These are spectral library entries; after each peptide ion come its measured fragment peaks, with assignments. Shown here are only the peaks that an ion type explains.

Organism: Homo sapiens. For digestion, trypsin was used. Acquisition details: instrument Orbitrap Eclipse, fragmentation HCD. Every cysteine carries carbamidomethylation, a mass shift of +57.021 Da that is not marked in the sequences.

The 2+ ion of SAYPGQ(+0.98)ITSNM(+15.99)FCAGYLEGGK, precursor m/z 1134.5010
#1 136.075(100) "imm(Y)"
#2 159.075(13) "b2"
#3 204.133(18) "y2"
#4 261.154(68) "y3"
#5 322.139(15) "b3"
#6 390.199(48) "y4"
#7 397.208(35) "internal PGQ(+0.98)I"
#8 503.287(42) "y5"
#9 605.256(15) "b6"
#10 666.346(15) "y6"
#11 723.369(45) "y7"
#12 794.406(42) "y8"
#13 941.936(15) "y18-CH4SO 2+"
#14 942.435(31) "y18-CH4SO 2+ iso1"
#15 954.440(32) "y9"
#16 964.928(12) "y18-H2O 2+"
#17 965.423(22) "y18-NH3 2+"
#18 973.938(63) "y18 2+"
#19 974.434(88) "y18 2+ iso1"
#20 1055.457(11) "y19 2+"
#21 1101.510(26) "y10"
#22 1362.586(20) "y12"
#23 1385.616(25) "y13-CH4SO"
#24 1432.582(12) "y13-NH3"
#25 1449.621(21) "y13"
#26 1450.631(31) "y13 iso1"
#27 1486.675(17) "y14-CH4SO"
#28 1550.684(32) "y14"
How sure: 95%